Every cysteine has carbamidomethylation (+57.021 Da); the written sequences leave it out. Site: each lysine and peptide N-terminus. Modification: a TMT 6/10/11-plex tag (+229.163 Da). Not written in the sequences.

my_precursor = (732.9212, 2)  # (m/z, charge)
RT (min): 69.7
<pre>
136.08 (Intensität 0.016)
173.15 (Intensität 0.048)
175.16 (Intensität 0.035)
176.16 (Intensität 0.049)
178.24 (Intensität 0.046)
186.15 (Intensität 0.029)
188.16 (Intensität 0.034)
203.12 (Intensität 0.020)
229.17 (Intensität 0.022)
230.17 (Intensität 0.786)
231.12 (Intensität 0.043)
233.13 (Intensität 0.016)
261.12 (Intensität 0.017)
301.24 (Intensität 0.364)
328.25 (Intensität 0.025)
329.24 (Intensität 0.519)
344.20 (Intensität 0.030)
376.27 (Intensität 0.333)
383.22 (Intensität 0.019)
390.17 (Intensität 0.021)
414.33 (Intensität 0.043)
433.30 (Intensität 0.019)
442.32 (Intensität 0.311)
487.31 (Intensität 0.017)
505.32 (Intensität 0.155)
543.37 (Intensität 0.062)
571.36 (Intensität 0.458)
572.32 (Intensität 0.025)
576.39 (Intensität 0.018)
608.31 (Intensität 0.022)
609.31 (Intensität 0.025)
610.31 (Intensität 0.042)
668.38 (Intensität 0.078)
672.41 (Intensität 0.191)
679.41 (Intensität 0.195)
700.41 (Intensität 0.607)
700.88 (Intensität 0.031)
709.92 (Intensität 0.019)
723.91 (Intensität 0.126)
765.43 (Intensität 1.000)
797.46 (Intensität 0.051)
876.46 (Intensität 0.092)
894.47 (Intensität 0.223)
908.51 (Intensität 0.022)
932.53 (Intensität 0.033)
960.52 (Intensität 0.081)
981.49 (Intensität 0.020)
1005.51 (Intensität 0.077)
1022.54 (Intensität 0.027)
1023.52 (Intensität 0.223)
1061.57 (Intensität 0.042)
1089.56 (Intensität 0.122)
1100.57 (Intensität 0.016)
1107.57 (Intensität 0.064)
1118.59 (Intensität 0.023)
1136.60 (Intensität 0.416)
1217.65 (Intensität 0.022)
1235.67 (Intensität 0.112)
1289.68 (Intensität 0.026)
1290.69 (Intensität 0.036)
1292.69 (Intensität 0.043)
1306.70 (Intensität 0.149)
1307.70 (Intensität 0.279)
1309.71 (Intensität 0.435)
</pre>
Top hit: VLEEPYEK
Probability correct: 99%
Theoretical neutral mass: 1463.8277 Da | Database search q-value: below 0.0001 | Protein: PDZ domain-containing protein (PDZK1, A0ABI7ZKX1) | Position in protein: 504-511 | Organism: Felis catus | Order not shown by the fragments: none
Fragment annotation: 136.08 is immonium Y | 230.17 is tag ion | 233.13 is internal PY-CO | 261.12 is internal PY | 301.24 is a1 | 329.24 is b1 | 376.27 is y1 | 383.22 is y4++ | 390.17 is internal EPY | 414.33 is a2 | 442.32 is b2 | 487.31 is y2-H2O | 505.32 is y2 | 543.37 is a3 | 571.36 is b3 | 668.38 is y3 | 672.41 is a4 | 700.41 is b4 | 723.91 is prec-H2O++ | 765.43 is y4 | 797.46 is b5 | 876.46 is y5-H2O | 894.47 is y5 | 932.53 is a6 | 960.52 is b6 | 1005.51 is y6-H2O | 1023.52 is y6 | 1061.57 is a7 | 1089.56 is b7 | 1118.59 is y7-H2O | 1136.60 is y7

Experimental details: Organism(s): Felis catus. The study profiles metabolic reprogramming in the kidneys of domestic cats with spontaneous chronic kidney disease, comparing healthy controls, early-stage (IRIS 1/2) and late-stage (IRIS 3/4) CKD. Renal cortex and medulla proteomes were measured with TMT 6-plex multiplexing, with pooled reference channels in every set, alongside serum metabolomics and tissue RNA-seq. Sample details: material: kidney cortex. Peptides were generated by digestion with trypsin. Acquisition was done on Orbitrap Fusion Lumos.